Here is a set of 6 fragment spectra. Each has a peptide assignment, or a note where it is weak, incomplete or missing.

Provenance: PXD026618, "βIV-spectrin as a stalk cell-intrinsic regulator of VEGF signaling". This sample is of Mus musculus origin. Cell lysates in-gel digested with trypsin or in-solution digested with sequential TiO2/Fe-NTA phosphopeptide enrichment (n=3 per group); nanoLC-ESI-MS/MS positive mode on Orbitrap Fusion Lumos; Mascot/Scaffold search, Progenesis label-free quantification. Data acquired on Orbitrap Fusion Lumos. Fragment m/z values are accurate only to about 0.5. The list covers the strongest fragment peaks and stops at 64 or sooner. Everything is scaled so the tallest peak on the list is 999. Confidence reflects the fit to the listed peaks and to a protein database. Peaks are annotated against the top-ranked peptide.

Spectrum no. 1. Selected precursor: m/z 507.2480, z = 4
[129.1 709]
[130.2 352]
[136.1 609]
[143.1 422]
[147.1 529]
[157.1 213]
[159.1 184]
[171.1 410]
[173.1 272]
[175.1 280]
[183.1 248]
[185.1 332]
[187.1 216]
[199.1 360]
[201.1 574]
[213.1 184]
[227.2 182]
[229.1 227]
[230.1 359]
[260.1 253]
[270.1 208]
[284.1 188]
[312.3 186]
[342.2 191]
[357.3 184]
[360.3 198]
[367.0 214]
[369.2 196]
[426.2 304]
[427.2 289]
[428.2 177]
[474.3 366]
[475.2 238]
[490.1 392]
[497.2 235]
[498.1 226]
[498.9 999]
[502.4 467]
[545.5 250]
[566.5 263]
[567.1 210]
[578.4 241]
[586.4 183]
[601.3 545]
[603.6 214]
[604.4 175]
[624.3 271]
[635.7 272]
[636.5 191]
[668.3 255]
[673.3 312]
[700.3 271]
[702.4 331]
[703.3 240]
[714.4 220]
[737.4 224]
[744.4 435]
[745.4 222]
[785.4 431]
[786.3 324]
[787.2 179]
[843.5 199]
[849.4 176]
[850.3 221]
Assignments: 175.1 -> y1, 601.3 -> y5, 700.3 -> y6, 578.4 -> y10++, 199.1 -> b1, 157.1 -> y1-H2O, 624.3 -> b4-H2O, 785.4 -> b13-H3PO4++, 171.1 -> a1
Proposed peptide: (ac)-RFS(ph)ETKPDSRVEISPR - very low, 30% or (ac)-RFSET(ph)KPDSRVEISPR - very low, 10%

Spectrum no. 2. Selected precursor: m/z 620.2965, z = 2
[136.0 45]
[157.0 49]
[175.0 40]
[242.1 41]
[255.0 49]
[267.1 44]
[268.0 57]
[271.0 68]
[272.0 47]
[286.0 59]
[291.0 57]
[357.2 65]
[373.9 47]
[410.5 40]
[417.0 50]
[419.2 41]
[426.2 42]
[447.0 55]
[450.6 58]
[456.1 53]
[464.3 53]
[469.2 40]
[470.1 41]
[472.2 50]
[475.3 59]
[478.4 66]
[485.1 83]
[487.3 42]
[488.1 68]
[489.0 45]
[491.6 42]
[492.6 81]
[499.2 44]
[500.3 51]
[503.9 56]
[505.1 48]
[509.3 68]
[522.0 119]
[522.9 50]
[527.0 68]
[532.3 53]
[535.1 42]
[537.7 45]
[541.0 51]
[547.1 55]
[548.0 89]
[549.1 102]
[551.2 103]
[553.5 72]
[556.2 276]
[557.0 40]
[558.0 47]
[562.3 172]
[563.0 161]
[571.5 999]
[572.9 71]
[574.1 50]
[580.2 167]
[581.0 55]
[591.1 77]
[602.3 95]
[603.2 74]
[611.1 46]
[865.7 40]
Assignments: 175.0 -> y1, 357.2 -> b3, 602.3 -> b6, 426.2 -> b4-H2O, 571.5 -> parent-H3PO4++
Proposed peptide: RLSSTGGQT(ph)PR - moderate, 70% or RLSS(ph)TGGQTPR - very low, 15% or RLSST(ph)GGQTPR - very low, 5%

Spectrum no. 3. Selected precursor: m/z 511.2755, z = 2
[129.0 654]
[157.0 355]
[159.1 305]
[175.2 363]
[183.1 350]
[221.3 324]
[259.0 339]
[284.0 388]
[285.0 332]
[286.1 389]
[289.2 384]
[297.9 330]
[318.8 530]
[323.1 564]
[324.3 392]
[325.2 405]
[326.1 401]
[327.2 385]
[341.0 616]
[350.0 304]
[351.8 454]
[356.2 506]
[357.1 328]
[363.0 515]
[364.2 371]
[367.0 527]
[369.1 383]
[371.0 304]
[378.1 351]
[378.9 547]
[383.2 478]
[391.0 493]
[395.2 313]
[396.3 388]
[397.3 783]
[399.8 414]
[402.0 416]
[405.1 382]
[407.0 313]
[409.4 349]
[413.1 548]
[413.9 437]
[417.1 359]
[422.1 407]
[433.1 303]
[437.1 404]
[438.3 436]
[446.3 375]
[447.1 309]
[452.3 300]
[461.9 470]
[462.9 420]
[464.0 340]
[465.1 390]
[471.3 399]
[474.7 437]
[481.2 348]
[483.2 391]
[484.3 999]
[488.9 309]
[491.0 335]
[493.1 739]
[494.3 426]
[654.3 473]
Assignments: 175.2 -> y1, 484.3 -> y4, 157.0 -> b2, 129.0 -> a2
Proposed peptide: GVIST(ph)PVIR - high, 90% or GVIS(ph)TPVIR - very low, 10%

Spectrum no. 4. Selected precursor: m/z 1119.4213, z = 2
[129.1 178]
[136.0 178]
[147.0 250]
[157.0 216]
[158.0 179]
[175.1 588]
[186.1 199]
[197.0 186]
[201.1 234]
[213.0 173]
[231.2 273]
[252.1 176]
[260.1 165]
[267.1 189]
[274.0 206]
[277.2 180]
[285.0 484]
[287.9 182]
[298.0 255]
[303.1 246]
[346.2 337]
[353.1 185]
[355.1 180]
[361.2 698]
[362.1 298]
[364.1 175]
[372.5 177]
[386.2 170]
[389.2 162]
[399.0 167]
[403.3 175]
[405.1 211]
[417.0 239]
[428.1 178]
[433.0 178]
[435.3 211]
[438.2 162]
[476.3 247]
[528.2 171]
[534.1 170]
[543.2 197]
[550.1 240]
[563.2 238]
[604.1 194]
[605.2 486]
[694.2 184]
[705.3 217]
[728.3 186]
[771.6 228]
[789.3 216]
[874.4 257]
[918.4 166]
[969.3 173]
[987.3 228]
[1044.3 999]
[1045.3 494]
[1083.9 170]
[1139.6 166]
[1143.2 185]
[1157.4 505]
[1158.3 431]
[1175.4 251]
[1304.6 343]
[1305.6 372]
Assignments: none made
Proposed peptide: unassigned

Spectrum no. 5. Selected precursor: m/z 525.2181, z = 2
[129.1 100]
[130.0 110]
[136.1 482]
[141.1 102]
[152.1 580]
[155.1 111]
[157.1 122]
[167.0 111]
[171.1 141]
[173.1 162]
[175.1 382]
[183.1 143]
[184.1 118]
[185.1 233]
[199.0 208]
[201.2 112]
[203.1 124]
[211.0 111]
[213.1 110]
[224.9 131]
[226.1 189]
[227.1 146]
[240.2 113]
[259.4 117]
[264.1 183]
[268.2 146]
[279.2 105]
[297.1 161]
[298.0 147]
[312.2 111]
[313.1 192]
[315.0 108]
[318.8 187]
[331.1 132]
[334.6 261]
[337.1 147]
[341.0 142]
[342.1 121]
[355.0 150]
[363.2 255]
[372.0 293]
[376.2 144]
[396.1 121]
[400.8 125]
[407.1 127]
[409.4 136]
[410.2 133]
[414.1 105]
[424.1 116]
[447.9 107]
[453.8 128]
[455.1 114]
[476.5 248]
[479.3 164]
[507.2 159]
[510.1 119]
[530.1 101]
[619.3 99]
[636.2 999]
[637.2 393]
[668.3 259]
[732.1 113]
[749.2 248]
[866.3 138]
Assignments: 363.2 -> y3, 510.1 -> y4, 203.1 -> b2, 157.1 -> y1-H2O, 636.2 -> y6-H3PO4, 749.2 -> y7-H3PO4, 185.1 -> b2-H2O, 175.1 -> y1 or a2, 476.5 -> parent-H3PO4++, 637.2 -> y6-H3PO4 isotope
Proposed peptide: DSLGS(ph)FSTR - very high, 98%

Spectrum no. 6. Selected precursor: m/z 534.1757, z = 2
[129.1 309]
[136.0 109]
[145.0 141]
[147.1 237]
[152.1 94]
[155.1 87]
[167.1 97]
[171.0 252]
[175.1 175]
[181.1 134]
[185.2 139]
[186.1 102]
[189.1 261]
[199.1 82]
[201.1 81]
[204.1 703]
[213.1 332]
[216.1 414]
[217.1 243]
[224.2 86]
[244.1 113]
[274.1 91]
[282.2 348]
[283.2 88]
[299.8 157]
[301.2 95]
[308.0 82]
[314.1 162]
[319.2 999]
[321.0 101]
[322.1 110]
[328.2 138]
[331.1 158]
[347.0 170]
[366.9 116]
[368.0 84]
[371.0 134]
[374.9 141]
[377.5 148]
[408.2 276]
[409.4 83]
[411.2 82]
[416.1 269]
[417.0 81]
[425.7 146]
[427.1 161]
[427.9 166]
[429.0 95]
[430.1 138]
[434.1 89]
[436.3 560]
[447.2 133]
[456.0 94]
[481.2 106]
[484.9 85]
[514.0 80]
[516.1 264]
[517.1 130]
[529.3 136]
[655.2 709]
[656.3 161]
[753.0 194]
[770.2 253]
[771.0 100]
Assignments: none made
Proposed peptide: unassigned